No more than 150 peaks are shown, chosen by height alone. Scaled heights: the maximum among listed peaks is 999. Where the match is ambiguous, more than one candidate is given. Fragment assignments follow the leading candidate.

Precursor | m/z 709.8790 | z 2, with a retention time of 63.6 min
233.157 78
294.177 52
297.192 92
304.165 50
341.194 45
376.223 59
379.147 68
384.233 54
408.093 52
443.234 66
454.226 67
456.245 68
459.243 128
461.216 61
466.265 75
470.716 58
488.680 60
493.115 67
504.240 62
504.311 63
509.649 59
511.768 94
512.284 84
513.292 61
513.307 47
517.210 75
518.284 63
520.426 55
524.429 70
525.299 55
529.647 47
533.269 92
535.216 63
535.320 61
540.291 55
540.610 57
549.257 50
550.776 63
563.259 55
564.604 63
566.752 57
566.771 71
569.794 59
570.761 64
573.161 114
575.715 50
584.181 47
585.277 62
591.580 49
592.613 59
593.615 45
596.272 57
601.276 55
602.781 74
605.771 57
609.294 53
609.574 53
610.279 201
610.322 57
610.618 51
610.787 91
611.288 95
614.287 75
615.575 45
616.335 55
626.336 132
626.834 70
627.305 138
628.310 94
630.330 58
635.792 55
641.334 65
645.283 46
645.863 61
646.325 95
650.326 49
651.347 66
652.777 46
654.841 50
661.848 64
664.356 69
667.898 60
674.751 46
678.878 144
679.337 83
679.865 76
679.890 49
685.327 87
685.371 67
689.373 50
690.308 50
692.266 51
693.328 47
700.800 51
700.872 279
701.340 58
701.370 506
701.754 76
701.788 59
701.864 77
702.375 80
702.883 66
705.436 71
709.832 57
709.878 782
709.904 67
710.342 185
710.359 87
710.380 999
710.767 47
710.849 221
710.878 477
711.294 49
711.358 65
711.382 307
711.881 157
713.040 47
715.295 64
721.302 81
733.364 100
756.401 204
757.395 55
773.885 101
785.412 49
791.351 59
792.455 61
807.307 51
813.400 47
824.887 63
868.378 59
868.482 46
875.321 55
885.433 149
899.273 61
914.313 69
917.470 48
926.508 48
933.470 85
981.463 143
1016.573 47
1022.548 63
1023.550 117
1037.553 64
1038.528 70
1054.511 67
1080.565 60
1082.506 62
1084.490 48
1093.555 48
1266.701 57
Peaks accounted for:
533.269  b6-H2O
540.291  y10^2+
609.294  y5-H2O
610.279  y5-NH3
627.305  y5
628.310  y5 isotope
664.356  b7
700.872  precursor-H2O^2+
701.370  precursor-NH3^2+
709.878  precursor^2+
792.455  b8
868.482  y7
1022.548  y9
Candidate: EPLGPGLKPPEER, 0.55
Measured neutral mass: 1417.743 Da

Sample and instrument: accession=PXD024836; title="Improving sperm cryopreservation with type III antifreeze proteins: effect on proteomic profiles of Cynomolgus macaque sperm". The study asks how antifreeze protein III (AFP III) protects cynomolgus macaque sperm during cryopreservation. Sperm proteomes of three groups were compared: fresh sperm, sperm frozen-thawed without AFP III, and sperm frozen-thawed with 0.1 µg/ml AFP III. Recorded for this sample: organism: Macaca fascicularis; material: sperm. Digestion: trypsin. Mass spectrometer: timsTOF Pro.